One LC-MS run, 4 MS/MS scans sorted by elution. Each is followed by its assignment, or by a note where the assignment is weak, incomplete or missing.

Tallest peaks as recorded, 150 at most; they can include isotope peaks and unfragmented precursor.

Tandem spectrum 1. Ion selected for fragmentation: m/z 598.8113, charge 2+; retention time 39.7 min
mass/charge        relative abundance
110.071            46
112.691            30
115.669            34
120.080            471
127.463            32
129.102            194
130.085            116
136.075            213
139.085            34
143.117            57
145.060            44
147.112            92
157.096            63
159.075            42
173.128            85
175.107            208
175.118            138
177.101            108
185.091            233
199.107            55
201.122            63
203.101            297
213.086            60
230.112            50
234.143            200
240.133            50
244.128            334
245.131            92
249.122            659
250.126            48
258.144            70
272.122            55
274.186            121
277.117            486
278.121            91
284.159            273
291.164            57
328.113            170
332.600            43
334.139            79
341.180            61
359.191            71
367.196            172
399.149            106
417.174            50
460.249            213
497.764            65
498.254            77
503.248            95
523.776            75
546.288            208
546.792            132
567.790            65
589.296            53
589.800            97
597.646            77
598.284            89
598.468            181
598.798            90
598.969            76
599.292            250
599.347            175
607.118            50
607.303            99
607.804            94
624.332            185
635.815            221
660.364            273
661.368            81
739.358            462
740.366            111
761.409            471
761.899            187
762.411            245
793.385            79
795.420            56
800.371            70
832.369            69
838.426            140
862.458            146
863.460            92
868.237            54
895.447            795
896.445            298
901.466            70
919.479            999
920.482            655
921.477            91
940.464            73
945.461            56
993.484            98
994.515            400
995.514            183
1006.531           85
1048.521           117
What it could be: unknown

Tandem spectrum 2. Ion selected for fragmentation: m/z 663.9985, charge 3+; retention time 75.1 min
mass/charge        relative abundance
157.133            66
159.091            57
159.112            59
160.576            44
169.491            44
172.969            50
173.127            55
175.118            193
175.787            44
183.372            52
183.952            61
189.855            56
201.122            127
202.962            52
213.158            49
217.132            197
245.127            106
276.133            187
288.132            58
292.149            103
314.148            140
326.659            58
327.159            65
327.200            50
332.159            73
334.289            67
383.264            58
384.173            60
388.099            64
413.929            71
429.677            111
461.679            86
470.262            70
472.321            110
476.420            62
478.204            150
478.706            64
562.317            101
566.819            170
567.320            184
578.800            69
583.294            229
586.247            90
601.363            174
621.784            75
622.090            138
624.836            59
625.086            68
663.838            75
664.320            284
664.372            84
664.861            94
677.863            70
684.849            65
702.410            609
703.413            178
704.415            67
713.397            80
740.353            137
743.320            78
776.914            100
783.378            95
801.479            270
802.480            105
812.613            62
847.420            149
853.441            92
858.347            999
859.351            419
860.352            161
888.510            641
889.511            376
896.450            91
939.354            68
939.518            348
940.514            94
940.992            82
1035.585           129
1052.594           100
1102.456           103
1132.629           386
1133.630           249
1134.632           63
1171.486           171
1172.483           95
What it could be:
1) [Carbamidomethyl]-RPSANC[Carbamidomethyl]DPFSVTEALIR	moderate
Matched peaks: internal VT-CO = 173.127, y1 = 175.118, internal VT = 201.122, internal PF-CO = 217.132, internal PF = 245.127, b5^2+ = 292.149, internal PFS-H2O = 314.148, internal PFS = 332.159, b7^2+ = 429.677, y4 = 472.321, b8^2+ = 478.204, b8^2+ M+1 = 478.706, y10^2+ = 566.819, y10^2+ M+1 = 567.320, b5 = 583.294, b10-H2O^2+ = 586.247, y5 = 601.363, y6 = 702.410, y6 M+1 = 703.413, y6 M+2 = 704.415, b6 = 743.320, y7 = 801.479, y7 M+1 = 802.480, b7 = 858.347, b7 M+1 = 859.351, b7 M+2 = 860.352, y8 = 888.510, y8 M+1 = 889.511, y9 = 1035.585, y10 = 1132.629, y10 M+1 = 1133.630, y10 M+2 = 1134.632, b10-H2O = 1171.486, b10-H2O M+1 = 1172.483

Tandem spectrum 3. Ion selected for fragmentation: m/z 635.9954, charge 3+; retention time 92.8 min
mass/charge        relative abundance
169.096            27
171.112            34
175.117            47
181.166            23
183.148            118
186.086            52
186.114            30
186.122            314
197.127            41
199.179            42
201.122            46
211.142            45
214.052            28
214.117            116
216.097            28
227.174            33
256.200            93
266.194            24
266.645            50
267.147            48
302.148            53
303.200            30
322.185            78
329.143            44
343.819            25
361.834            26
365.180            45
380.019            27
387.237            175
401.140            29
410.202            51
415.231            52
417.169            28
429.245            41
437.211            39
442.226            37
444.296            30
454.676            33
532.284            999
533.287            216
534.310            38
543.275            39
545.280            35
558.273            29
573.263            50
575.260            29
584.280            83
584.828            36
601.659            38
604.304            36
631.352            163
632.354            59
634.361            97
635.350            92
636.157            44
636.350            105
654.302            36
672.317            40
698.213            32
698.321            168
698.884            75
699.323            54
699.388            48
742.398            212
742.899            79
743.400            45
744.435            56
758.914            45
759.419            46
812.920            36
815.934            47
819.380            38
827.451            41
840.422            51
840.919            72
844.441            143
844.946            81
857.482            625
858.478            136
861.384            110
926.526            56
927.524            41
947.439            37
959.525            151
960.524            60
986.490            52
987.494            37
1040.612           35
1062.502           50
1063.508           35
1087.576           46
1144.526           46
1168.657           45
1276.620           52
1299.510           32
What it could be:
1) NVDLTEFQTNLVPYPR	very strong
Chemical formula: C86H132N22O27
Matched peaks: y1 = 175.117, a2 = 186.122, b2 = 214.117, y4^2+ = 266.645, b3 = 329.143, b4 = 442.226, y4 = 532.284, y4 M+1 = 533.287, b5 = 543.275, y5 = 631.352, y5 M+1 = 632.354, b6-H2O = 654.302, b6 = 672.317, y6 = 744.435, b7 = 819.380, b8 = 947.439, y8 = 959.525, y8 M+1 = 960.524, y9 = 1087.576, b10-H2O = 1144.526

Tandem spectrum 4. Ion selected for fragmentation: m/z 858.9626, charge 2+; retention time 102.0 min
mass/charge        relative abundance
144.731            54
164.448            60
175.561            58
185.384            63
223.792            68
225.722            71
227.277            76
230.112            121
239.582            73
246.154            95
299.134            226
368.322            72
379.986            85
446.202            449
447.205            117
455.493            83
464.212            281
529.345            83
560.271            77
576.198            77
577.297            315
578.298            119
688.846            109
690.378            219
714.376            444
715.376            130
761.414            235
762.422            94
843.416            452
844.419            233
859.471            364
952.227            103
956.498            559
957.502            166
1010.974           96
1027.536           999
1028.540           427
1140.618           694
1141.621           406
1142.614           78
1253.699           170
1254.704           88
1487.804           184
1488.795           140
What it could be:
1) [Carbamidomethyl]-ATSFLLALEPELEAR	moderate
Matched peaks: b2 = 230.112, y2 = 246.154, b3-H2O = 299.134, b4-H2O = 446.202, b4-H2O M+1 = 447.205, b4 = 464.212, b5 = 577.297, b5 M+1 = 578.298, b6 = 690.378, y6 = 714.376, y6 M+1 = 715.376, b7 = 761.414, b7 M+1 = 762.422, y7 = 843.416, y7 M+1 = 844.419, y8 = 956.498, y8 M+1 = 957.502, y9 = 1027.536, y9 M+1 = 1028.540, y10 = 1140.618, y10 M+1 = 1141.621, y11 = 1253.699, y11 M+1 = 1254.704, y13 = 1487.804, y13 M+1 = 1488.795

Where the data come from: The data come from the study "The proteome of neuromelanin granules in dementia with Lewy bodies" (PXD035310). Material from Homo sapiens was analysed. Exploratory study of the proteome of neuromelanin granules and the surrounding substantia nigra tissue, isolated by laser microdissection from post-mortem brains of dementia with Lewy bodies cases and healthy controls. Global label-free data-dependent proteomics was validated by targeted parallel reaction monitoring. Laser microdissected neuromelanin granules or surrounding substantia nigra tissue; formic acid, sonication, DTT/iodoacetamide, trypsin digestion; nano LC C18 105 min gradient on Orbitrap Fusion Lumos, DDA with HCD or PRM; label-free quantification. Protease used: trypsin. For these measurements the instrument was Orbitrap Fusion Lumos and fragmentation was done by HCD.